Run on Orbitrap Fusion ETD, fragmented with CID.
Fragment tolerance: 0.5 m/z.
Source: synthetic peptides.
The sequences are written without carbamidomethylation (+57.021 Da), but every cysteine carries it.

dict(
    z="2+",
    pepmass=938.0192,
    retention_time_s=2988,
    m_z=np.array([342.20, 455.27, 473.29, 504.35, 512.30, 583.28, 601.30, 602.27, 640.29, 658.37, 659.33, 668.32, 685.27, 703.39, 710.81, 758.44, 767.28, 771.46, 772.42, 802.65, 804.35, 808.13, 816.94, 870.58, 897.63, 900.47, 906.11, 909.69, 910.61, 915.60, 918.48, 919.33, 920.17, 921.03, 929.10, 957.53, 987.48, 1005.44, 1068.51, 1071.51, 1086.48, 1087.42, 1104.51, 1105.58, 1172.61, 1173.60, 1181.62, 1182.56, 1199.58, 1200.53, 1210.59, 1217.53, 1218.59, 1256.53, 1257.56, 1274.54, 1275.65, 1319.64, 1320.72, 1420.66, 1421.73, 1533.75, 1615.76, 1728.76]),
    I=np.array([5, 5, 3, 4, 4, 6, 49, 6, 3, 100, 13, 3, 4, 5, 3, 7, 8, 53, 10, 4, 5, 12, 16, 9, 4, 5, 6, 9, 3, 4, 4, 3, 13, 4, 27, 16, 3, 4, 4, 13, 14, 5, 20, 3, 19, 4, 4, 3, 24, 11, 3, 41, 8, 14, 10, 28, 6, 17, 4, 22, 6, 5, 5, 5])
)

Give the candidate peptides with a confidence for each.
LEVLTM(+15.99)TNSVLGPPFLK (prob. 0.99)

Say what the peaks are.
342.20: b(3), 455.27: b(4), 504.35: y(4), 583.28: y(5)-H2O, 601.30: y(5), 602.27: y(5) M+1, 640.29: y(6)-H2O, 658.37: y(6), 659.33: y(6) M+1, 685.27: b(6)-H2O, 703.39: b(6), 710.81: y(13)^2, 767.28: y(14)^2, 771.46: y(7), 772.42: y(7) M+1, 804.35: b(7), 808.13: y(15)-H2O^2, 816.94: y(15)^2, 870.58: y(8), 900.47: b(8)-H2O, 918.48: b(8), 919.33: b(8) M+1, 929.10: precursor-H2O^2, 957.53: y(9), 987.48: b(9)-H2O, 1005.44: b(9), 1071.51: y(10), 1086.48: b(10)-H2O, 1104.51: b(10), 1105.58: b(10) M+1, 1172.61: y(11), 1173.60: y(11) M+1, 1199.58: b(11)-H2O, 1217.53: b(11), 1218.59: b(11) M+1, 1256.53: b(12)-H2O, 1274.54: b(12), 1275.65: b(12) M+1, 1319.64: y(12), 1320.72: y(12) M+1, 1420.66: y(13), 1421.73: y(13) M+1, 1533.75: y(14), 1615.76: b(15), 1728.76: b(16)

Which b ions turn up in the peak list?
b3, b4, b6, b7, b8, b9, b10, b11, b12, b15 and b16.